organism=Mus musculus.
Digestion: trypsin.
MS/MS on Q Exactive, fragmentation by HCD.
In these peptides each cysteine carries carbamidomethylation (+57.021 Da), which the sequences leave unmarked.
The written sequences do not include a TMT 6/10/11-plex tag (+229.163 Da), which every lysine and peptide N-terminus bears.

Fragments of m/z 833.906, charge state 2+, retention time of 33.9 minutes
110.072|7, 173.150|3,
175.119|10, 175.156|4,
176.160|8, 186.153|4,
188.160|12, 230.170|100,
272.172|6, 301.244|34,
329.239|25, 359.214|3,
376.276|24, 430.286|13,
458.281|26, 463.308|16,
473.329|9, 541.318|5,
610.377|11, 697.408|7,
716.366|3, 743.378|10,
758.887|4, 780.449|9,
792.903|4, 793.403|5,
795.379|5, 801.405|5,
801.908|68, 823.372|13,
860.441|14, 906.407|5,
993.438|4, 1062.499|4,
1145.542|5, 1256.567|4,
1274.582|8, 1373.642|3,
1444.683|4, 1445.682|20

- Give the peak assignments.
  230.170 tag ion | 301.244 a_1 | 329.239 b_1 | 376.276 y_1 | 430.286 a_2 | 458.281 b_2 | 463.308 y_2 | 541.318 b_3-CH4SO | 610.377 y_3 | 697.408 y_4 | 743.378 b_5-CH4SO | 801.908 parent-CH4SO++ | 860.441 y_5 | 906.407 b_6-CH4SO | 993.438 b_7-CH4SO | 1062.499 y_7 | 1145.542 y_8-CH4SO | 1274.582 y_9-CH4SO

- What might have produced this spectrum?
  VEM[+15.9949]SDM[+31.9898]SFSK
Confidence in the match: 90%

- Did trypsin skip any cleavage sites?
  It has none.

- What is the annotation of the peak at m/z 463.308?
  The m/z 463.308 peak is y_2, meaning the last 2 residues (SK), charge 1+.

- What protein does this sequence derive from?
  Beta-2-microglobulin (B2m, P01887), residues 69 to 78.

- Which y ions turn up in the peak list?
  y1, y2, y3, y4, y5 and y7.